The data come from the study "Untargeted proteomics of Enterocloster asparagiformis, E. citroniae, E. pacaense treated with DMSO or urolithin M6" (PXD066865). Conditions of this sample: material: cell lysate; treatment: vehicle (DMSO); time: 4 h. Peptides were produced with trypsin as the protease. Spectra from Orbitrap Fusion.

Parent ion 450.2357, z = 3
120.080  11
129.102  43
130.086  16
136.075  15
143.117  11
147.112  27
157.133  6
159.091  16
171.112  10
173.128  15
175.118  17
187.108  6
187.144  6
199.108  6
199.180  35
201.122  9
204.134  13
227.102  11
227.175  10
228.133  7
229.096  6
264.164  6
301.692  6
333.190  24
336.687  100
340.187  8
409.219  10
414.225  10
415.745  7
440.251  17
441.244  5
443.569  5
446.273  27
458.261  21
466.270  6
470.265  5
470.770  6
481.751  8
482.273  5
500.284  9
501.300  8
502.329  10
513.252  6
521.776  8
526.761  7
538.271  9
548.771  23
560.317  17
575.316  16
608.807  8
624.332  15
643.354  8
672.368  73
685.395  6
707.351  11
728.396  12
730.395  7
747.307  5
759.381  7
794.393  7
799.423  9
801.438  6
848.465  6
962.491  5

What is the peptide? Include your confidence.
KLDTPSM(+15.99)NLWK (high, 99%)

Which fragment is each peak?
y1 = 147.112 | y2 = 333.190 | y3 = 446.273 | y4 = 560.317 | y5 = 707.351 | b4 = 458.261 | y1-H2O = 129.102 | y1-NH3 = 130.086 | y5-CH4SO = 643.354 | b3-NH3 = 340.187 | b4-H2O = 440.251 | b6-H2O = 624.332 | W immonium = 159.091

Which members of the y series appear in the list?
y1, y2, y3, y4 and y5.

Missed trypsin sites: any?
The enzyme failed to cut after K1, giving a count of 1.

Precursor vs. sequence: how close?
The computed m/z is 450.2358; the error is therefore -0.3 ppm.

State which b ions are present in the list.
b4.